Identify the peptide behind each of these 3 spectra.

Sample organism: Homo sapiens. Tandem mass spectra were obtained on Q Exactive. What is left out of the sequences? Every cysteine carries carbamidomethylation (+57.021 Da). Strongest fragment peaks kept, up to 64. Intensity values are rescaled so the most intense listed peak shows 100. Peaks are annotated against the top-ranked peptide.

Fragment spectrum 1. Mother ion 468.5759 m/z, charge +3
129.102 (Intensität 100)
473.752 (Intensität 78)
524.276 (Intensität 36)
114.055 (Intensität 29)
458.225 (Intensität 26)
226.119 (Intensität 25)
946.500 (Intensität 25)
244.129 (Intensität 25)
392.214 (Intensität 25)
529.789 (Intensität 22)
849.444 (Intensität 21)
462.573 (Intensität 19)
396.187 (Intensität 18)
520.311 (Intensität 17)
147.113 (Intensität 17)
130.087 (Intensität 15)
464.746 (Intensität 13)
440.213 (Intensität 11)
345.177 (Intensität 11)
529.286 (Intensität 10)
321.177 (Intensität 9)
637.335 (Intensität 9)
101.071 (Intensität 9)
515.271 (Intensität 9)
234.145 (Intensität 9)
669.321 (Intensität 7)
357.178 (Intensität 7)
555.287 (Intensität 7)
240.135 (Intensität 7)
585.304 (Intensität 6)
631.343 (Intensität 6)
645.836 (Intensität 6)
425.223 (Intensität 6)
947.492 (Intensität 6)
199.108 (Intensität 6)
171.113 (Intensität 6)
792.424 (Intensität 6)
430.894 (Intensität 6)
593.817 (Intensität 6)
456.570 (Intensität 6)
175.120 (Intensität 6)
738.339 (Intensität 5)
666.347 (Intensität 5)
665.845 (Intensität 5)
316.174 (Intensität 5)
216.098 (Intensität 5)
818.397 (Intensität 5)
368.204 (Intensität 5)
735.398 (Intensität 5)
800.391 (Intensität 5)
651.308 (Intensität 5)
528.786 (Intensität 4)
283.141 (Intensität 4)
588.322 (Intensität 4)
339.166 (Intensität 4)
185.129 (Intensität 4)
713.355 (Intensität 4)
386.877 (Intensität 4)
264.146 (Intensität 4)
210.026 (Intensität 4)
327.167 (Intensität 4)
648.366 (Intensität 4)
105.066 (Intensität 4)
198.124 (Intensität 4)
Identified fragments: 101.071 is imm. Q, 114.055 is b1, 129.102 is y1-H2O, 130.087 is y1-NH3, 147.113 is y1, 171.113 is TP-CO internal, 199.108 is TP internal, 216.098 is SQ internal, 234.145 is y2, 244.129 is DK internal, 316.174 is y6-NH3^2+, 321.177 is y3, 327.167 is DKT-H2O internal, 339.166 is b3-H2O, 345.177 is DKT internal, 357.178 is b3, 368.204 is y7^2+, 392.214 is y4, 425.223 is y9^2+, 430.894 is y13^3+, 440.213 is b4-H2O, 458.225 is b4, 462.573 is precursor-H2O^3+, 464.746 is y10-H2O^2+, 473.752 is y10^2+, 515.271 is y11-H2O^2+, 520.311 is y5, 524.276 is y11^2+, 555.287 is PGGSQK internal, 588.322 is y12^2+, 631.343 is y6-NH3, 645.836 is y13^2+, 648.366 is y6, 651.308 is b7-H2O, 669.321 is b7, 735.398 is y7, 738.339 is b8-H2O, 792.424 is y8, 849.444 is y9, 946.500 is y10, 947.492 is y10 iso1
Best candidate: (+42.01)-ADKTPGGSQKASSK
How sure: 0.99
Close rivals: n/a
PTMs: acetylation on the N-terminus
Molecular formula: C57H98N18O23
Mass error: +0.5 ppm
Intensity explained: 78%
Backbone bonds with an ion: 13 of 13
Source protein: U2 snRNP-associated SURP motif-containing protein (U2SURP, O15042)

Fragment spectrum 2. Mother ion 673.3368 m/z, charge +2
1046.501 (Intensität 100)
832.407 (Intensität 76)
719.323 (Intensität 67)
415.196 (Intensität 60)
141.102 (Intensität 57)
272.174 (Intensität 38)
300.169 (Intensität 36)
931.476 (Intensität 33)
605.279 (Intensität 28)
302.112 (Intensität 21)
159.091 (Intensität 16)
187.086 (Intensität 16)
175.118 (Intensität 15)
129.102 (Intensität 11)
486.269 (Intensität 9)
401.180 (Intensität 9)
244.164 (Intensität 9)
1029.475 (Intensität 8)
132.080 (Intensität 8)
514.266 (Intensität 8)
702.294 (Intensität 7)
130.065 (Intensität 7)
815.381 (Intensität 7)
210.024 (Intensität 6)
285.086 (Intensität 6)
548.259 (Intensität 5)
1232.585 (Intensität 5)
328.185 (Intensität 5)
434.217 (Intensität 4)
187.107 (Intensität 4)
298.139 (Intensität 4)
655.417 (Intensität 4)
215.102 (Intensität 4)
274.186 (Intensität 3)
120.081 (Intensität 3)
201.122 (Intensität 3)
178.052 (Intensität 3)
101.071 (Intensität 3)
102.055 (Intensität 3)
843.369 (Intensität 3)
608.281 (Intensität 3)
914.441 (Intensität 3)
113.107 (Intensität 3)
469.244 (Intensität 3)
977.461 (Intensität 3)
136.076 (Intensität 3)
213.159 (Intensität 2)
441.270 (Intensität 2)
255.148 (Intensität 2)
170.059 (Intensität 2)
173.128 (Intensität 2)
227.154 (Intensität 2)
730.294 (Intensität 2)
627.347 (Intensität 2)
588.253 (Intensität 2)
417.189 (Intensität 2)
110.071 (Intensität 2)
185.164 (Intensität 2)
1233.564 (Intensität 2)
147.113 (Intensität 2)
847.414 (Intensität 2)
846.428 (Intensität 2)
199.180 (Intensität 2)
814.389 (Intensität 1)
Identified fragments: 159.091 is imm. W, 175.118 is y1, 185.164 is VL-CO internal, 187.107 is DV-CO internal, 213.159 is VL internal, 215.102 is DV internal, 272.174 is a2, 274.186 is y2, 300.169 is b2, 302.112 is WD internal, 328.185 is DVL internal, 401.180 is WDV internal, 415.196 is b3, 417.189 is y3-NH3, 434.217 is y3, 486.269 is a4, 514.266 is b4, 548.259 is y4, 588.253 is y5-NH3, 605.279 is y5, 608.281 is y10-NH3^2+, 627.347 is b5, 702.294 is y6-NH3, 719.323 is y6, 815.381 is y7-NH3, 832.407 is y7, 914.441 is y8-NH3, 931.476 is y8, 1029.475 is y9-NH3, 1046.501 is y9, 1232.585 is y10
Best candidate: LWDVLNGNCVR
How sure: 0.99
Close rivals: n/a
PTMs: only the fixed ones
Molecular formula: C58H92N18O17S
Mass error: -1.3 ppm
Intensity explained: 76%
Backbone bonds with an ion: 10 of 10
Source protein: Transcription initiation factor TFIID subunit 5 (TAF5, Q15542)

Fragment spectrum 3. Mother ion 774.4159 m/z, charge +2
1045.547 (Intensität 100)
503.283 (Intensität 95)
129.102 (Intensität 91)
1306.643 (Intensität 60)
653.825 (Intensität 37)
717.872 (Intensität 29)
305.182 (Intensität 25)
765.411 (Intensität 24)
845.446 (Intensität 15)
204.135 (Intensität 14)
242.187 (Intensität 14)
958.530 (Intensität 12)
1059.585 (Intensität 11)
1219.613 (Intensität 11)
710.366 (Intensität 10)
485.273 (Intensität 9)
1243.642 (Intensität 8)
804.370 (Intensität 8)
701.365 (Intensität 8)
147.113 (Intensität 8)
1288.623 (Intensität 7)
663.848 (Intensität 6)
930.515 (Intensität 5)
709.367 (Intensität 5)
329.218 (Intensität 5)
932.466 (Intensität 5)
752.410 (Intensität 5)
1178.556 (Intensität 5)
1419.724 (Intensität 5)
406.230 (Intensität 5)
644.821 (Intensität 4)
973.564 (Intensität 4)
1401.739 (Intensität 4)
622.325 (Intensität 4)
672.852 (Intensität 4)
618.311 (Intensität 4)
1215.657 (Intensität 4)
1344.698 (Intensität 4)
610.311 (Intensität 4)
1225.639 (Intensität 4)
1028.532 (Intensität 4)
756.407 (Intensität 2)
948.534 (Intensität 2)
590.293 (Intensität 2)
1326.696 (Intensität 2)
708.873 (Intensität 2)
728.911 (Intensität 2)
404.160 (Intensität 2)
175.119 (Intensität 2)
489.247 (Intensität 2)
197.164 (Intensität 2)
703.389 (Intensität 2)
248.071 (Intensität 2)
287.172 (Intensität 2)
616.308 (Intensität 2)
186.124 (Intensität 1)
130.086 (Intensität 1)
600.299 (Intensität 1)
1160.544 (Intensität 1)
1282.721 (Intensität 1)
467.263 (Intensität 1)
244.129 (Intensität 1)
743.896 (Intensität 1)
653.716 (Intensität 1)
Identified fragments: 129.102 is y1-H2O, 130.086 is y1-NH3, 147.113 is y1, 186.124 is y2-H2O, 204.135 is y2, 242.187 is b2, 248.071 is SC internal, 287.172 is y3-H2O, 305.182 is y3, 329.218 is b3, 406.230 is y4, 485.273 is y5-H2O, 489.247 is b4, 503.283 is y5, 590.293 is b5, 600.299 is y6-H2O, 610.311 is y11^2+, 618.311 is y6, 622.325 is b11^2+, 644.821 is y12-H2O^2+, 653.825 is y12^2+, 663.848 is b12-H2O^2+, 672.852 is b12^2+, 701.365 is b13^2+, 703.389 is b6, 708.873 is y13-H2O^2+, 709.367 is y13-NH3^2+, 717.872 is y13^2+, 756.407 is b7-H2O, 765.411 is precursor-H2O^2+, 845.446 is y8, 930.515 is b8, 958.530 is y9, 1028.532 is b9-NH3, 1045.547 is b9, 1059.585 is y10, 1215.657 is a11, 1219.613 is y11, 1225.639 is b11-H2O, 1243.642 is b11, 1288.623 is y12-H2O, 1306.643 is y12, 1326.696 is b12-H2O, 1344.698 is b12
Best candidate: IKSCTLARDPTTGK
How sure: 0.99
Close rivals: n/a
PTMs: only the fixed ones
Molecular formula: C64H114N20O22S
Mass error: +2.3 ppm
Intensity explained: 91%
Backbone bonds with an ion: 12 of 13
Source protein: Poly(U)-binding-splicing factor PUF60 (PUF60, Q9UHX1)